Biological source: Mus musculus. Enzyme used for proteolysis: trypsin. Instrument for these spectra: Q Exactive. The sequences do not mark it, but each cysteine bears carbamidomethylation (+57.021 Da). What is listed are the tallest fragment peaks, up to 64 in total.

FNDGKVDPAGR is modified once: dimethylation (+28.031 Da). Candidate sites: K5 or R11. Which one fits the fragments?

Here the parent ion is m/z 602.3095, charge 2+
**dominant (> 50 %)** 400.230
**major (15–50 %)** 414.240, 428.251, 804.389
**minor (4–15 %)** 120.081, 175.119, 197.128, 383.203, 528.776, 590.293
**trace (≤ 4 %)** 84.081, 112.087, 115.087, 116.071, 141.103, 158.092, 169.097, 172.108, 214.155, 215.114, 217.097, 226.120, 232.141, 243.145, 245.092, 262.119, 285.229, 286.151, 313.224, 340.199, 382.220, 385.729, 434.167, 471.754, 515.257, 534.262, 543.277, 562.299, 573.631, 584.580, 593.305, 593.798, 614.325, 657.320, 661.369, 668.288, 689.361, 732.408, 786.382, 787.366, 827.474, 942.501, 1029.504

The site turns out to be K5: FNDGK[Dimethyl]VDPAGR. y1 at 175.119, y4 at 400.230 and b7 at 804.389 can be explained by K5 but not by R11.

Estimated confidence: 90%
Assignments:
175.119,y1 +R
232.141,y2 +G
400.230,y4 +PA
515.257,y5 +D
614.325,y6 +V
385.729,y7^2+ +K[Dimethyl]
827.474,y8 +G
414.240,y8^2+
942.501,y9 +D
471.754,y9^2+
528.776,y10^2+ +N
262.119,b2 +FN
434.167,b4 +DG
590.293,b5 +K[Dimethyl]
689.361,b6 +V
804.389,b7 +D
1029.504,b10 +PAG
158.092,y1-17
215.114,y2-17
286.151,y3-17
382.220,y4-18
383.203,y4-17
245.092,b2-17
786.382,b7-18
787.366,b7-17
562.299,a5
661.369,a6
593.305,precursor-18^2+
593.798,precursor-17^2+
141.103,internal-PA-28
169.097,internal-PA
214.155,internal-GK[Dimethyl]
226.120,internal-PAG
313.224,internal-GK[Dimethyl]V
428.251,internal-DGK[Dimethyl]V
112.087,immonium R-17
120.081,immonium F